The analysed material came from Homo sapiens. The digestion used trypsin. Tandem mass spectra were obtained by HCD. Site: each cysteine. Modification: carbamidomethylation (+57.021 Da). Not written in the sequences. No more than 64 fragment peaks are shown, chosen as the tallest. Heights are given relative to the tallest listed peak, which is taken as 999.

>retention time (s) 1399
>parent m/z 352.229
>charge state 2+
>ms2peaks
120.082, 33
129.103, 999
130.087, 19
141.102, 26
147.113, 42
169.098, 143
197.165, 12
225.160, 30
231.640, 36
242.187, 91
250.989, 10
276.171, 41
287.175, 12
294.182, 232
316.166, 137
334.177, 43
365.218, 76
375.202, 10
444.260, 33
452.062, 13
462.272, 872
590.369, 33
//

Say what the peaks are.
ion	m/z
F immonium	120.082
y1-H2O	129.103
y1-NH3	130.087
int. PA-CO	141.102
y1	147.113
int. PA	169.098
b2-NH3	225.160
y4^2	231.640
b2	242.187
y2-H2O	276.171
y5-NH3^2	287.175
y2	294.182
int. PAF	316.166
y3	365.218
y4-H2O	444.260
y4	462.272
y5	590.369

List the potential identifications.
LKPAFK
Estimated probability: 98%

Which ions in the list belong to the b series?
b2.